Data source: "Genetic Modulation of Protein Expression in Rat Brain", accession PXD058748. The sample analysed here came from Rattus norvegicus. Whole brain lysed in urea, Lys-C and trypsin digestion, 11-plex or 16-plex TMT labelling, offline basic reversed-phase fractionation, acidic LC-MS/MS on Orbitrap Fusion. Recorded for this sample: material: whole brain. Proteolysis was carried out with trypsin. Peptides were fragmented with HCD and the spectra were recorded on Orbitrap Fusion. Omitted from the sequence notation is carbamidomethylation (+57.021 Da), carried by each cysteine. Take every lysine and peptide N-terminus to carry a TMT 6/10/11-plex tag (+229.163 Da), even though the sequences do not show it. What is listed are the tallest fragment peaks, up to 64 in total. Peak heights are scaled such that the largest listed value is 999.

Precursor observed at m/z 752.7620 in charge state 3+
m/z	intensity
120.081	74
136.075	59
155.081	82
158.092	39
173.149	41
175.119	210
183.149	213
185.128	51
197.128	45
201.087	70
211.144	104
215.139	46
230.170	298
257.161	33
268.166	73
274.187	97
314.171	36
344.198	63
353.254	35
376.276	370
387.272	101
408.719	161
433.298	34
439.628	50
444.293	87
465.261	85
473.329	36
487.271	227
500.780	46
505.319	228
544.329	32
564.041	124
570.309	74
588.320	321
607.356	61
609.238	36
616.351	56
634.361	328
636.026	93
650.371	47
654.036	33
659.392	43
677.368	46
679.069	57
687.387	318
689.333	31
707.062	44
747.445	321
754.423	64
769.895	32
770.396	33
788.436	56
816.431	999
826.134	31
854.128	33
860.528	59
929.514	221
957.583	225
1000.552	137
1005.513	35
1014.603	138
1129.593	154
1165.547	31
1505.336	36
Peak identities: 376.276 -> y(1); 505.319 -> y(2); 634.361 -> y(3); 747.445 -> y(4); 860.528 -> y(5); 957.583 -> y(6); 1014.603 -> y(7); 487.271 -> b(3); 588.320 -> b(4); 687.387 -> b(5); 816.431 -> b(6); 929.514 -> b(7); 1000.552 -> b(8); 1129.593 -> b(9); 616.351 -> y(3)-H2O; 570.309 -> b(4)-H2O; 659.392 -> a(5); 788.436 -> a(6); 155.081 -> internal-GP; 183.149 -> internal-PL-CO; 185.128 -> internal-LA; 201.087 -> internal-AE; 211.144 -> internal-PL; 268.166 -> internal-LGP; 314.171 -> internal-ELA; 230.170 -> tag ion
Plausible peptides:
1. AADTVELAELGPLLEEK (secure, 99%)
PTMs: only the fixed ones | Elemental formula: C95[13C]8H172N20[15N]2O33 | Calculated monoisotopic mass: 2255.2666 Da | Error: -1.1 ppm | From protein: Adiponectin receptor 1, isoform CRA_a (Adipor1, A6ICB9)